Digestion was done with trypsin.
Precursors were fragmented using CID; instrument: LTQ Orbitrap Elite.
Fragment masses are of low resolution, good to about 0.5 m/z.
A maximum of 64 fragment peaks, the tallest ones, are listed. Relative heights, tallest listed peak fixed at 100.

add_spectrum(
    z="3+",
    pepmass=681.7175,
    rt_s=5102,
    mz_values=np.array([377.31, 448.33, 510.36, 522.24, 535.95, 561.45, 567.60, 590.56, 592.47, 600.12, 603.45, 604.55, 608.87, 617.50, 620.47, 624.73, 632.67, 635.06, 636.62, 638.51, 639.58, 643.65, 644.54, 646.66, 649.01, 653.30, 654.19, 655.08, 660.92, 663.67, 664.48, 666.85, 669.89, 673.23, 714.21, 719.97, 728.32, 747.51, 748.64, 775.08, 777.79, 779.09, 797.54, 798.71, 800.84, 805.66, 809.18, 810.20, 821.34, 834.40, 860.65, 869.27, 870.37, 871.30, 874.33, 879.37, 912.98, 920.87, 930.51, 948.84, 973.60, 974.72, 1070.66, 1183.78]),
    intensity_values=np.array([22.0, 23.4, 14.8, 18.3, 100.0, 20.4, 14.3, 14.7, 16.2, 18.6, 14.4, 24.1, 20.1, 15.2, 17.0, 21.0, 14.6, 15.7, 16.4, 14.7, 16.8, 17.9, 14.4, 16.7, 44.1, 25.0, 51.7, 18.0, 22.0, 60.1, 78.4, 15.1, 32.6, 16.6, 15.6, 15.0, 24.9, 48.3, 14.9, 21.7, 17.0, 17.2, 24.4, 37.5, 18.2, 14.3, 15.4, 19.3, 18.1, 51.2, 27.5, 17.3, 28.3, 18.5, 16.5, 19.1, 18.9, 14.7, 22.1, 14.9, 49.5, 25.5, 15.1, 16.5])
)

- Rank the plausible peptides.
  IVLQDFTGVPLLADLAAMR, 0.90 or VILQDFTGVPLLADLAAMR, 0.05
More than one peptide fits the precursor and some of the fragments.

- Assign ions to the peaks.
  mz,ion
377.31,y3 +AMR
448.33,y4 +A
561.45,y5 +L
747.51,y7 +AD
860.65,y8 +L
664.48,y13^2
1183.78,b11
592.47,b11^2
649.01,b12^2 +L
798.71,b15^2 +ADL
834.40,b16^2 +A
535.95,y10^2 or b10^2
973.60,y9 or b9
1070.66,y10 or b10
748.64,y7 M+1